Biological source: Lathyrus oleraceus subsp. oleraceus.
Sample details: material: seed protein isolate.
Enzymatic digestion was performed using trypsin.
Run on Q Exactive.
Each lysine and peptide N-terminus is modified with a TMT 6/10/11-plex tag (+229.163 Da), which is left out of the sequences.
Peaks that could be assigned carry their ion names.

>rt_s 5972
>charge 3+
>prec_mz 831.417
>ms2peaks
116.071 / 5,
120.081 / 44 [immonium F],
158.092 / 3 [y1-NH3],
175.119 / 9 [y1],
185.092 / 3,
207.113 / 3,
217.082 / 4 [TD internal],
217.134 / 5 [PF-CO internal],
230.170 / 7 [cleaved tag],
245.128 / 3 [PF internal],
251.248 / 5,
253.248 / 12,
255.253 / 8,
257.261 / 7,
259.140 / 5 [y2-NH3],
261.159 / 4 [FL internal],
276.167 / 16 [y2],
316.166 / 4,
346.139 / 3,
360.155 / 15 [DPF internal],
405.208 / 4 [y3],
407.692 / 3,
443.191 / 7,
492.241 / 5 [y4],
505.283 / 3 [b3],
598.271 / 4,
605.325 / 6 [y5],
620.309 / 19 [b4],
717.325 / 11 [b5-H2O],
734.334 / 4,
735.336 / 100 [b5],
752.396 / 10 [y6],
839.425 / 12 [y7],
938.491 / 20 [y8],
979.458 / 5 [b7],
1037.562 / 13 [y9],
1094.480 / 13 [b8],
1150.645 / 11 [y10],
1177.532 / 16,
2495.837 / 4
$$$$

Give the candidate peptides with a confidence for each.
* SSTDDPFDTFLVVSFISETR (99%)